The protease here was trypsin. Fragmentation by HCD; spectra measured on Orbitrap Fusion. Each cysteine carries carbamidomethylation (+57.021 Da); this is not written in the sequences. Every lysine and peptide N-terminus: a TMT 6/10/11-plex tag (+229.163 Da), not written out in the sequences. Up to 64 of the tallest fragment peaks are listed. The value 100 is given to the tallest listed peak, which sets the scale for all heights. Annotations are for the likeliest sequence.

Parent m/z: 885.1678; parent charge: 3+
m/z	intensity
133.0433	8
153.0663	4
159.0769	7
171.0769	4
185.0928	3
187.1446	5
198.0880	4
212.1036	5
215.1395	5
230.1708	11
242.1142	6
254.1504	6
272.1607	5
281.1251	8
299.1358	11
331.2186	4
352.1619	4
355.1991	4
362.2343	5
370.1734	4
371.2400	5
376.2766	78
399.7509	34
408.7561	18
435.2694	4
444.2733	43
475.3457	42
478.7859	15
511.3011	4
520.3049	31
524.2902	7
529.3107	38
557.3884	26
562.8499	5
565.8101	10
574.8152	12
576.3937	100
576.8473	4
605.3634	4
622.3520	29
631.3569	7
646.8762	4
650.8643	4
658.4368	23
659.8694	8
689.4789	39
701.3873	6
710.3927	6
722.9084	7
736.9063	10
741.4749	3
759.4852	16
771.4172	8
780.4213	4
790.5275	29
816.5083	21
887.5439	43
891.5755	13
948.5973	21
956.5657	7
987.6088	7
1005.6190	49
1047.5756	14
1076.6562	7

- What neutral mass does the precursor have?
  First m/z − 1.00728, then × 3: 2652.482 Da.

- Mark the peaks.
  376.28 (y_1 +K) | 475.35 (y_2 +V) | 576.39 (y_3 +T) | 689.48 (y_4 +I) | 790.53 (y_5 +T) | 891.58 (y_6 +T) | 948.60 (y_7 +G) | 1005.62 (y_8 +G) | 1076.66 (y_9 +A) | 331.22 (b_1 +T) | 557.39 (b_3 +LL) | 658.44 (b_4 +T) | 759.49 (b_5 +T) | 816.51 (b_6 +G) | 887.54 (b_7 +A) | 1047.58 (b_8 +C) | 987.61 (y_8-18) | 741.47 (b_5-18) | 159.08 (int(TG)) | 187.14 (int(LT-28)) | 215.14 (int(LT)) | 254.15 (int(TLG-18)) | 272.16 (int(TLG)) | 133.04 (Imm-C(cam)) | 230.17 (tag ion)

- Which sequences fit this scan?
  TLLTTGACTLGTASAGGTTITVK - confident, 99%

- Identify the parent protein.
  Uncharacterized protein (CHLRE_18g750047v5, A0A2K3CNK7), residues 2794 to 2816 (not unique: other genes encoding it, 1).

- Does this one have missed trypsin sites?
  No.

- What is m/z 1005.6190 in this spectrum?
  m/z 1005.6190 is due to y_8, that is, the last 8 residues (GGTTITVK), charge 1+.